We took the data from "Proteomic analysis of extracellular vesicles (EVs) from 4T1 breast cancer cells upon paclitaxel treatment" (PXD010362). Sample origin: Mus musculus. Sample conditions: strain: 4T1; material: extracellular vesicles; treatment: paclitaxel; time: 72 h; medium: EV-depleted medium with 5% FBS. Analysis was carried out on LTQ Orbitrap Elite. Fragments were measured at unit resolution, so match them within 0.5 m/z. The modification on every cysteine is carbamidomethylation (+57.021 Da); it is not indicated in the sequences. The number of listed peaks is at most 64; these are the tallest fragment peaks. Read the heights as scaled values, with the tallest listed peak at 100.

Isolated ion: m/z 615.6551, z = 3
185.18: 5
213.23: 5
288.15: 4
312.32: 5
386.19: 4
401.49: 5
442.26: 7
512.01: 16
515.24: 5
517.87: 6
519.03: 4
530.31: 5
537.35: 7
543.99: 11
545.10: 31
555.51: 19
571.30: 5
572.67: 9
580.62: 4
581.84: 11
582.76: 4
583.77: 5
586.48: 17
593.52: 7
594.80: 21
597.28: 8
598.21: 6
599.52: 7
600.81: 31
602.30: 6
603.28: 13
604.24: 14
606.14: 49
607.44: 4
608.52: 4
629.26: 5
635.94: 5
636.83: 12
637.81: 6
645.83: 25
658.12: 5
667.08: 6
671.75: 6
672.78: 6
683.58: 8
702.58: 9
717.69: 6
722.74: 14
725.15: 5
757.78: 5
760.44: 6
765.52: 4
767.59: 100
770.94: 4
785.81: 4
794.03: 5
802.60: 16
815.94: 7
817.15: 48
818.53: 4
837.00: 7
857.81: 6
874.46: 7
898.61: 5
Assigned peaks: 401.49 y3 +ILR, 530.31 y4 +E, 760.44 y6 +DD, 874.46 y7 +N, 517.87 y8 2+ +C, 581.84 y9 2+ +Q, 645.83 y10 2+ +Q, 702.58 y11 2+ +I, 802.60 y13 2+ +TV, 442.26 b4, 555.51 b5 +I, 683.58 b6 +Q, 600.81 b10 2+, 722.74 b12 2+ +DE, 636.83 y10-H2O 2+
Match: LKTVIQQCNDDEILR (prob. 99%)
Modifications: only the fixed ones
Chemical formula: C77H133N23O27S
Explained intensity: 25%
Bonds covered: 10 of 14
Protein match: Integrin alpha-2 (Itga2, Q62469)
Protein positions: 289-303
Neutral mass: 1843.943 Da
Order not shown by the fragments: L1-K2, T3-V4, I13-R15